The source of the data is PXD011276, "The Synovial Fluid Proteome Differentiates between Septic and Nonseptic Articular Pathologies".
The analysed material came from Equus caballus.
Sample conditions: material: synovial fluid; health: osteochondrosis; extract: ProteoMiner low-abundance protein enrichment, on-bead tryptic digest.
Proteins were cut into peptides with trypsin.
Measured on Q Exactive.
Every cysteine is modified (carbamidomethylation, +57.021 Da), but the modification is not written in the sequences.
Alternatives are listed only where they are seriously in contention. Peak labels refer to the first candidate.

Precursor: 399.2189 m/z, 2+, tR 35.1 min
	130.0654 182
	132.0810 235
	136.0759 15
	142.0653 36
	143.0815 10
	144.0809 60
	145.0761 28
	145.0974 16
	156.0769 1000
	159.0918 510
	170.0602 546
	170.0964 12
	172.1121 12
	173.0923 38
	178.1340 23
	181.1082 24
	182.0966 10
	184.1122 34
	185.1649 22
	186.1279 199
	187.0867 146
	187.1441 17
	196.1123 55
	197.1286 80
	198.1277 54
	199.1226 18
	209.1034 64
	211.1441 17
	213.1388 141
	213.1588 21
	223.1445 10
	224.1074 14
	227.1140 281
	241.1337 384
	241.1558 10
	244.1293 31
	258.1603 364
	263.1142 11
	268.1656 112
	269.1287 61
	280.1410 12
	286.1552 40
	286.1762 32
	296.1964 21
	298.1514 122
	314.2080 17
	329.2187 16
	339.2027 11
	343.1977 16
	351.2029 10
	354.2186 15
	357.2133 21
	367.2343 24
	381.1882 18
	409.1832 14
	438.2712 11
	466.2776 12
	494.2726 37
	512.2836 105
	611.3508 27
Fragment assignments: 156.0769 = y1 | 227.1140 = y2 | 298.1514 = y3 | 512.2836 = y5 | 611.3508 = y6 | 286.1552 = b2 | 209.1034 = y2-H2O | 280.1410 = y3-H2O | 381.1882 = y4-H2O | 494.2726 = y5-H2O | 258.1603 = a2 | 143.0815 = int(AA) | 145.0974 = int(TA-CO) | 173.0923 = int(TA) | 185.1649 = int(VL-CO) | 213.1588 = int(VL) | 244.1293 = int(TAA) | 268.1656 = int(LTA-H2O) | 286.1762 = int(LTA) | 296.1964 = int(VLT-H2O) | 314.2080 = int(VLT) | 357.2133 = int(LTAA) | 159.0918 = W immonium
Ranking:
#1 WVLTAAH | firm, 98%
Modified residues: none; Theoretical neutral mass: 796.4232 Da; Error: +0.1 ppm; Cleavages seen: 5 of 6; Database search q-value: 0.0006; Cleavage: one end was not made by the enzyme; Order not shown by the fragments: L3-T4